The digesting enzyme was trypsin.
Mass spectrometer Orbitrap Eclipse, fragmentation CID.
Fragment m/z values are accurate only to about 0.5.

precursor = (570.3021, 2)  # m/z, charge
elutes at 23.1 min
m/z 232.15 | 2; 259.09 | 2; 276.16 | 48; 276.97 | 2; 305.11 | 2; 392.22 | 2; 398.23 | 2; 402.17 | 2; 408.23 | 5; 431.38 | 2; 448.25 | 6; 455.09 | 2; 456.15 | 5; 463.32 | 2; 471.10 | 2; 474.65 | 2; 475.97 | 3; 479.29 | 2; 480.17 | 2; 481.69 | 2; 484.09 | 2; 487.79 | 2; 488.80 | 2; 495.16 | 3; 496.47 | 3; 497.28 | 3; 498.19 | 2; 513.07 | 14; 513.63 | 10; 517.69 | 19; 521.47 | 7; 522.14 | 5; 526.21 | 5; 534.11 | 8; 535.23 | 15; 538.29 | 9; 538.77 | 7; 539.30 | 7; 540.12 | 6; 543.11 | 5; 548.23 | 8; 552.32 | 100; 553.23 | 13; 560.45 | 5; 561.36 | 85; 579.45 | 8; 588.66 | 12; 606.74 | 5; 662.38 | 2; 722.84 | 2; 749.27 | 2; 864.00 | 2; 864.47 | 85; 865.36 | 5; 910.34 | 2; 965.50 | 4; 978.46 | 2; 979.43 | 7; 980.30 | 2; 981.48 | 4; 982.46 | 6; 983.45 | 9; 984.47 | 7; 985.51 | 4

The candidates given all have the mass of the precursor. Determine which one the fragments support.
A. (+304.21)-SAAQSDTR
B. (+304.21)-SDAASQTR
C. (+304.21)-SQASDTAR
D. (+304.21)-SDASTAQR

Candidate A: (+304.21)-SAAQSDTR.

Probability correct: 0.98
Identified fragments:
* 864.47 = b_6
* 561.36 = precursor-H2O++
* 276.16 = y_2
* 865.36 = b_6 isotope
* 965.50 = b_7
* 463.32 = b_2
* 259.09 = y_2-NH3
* 392.22 = b_1
* 662.38 = b_4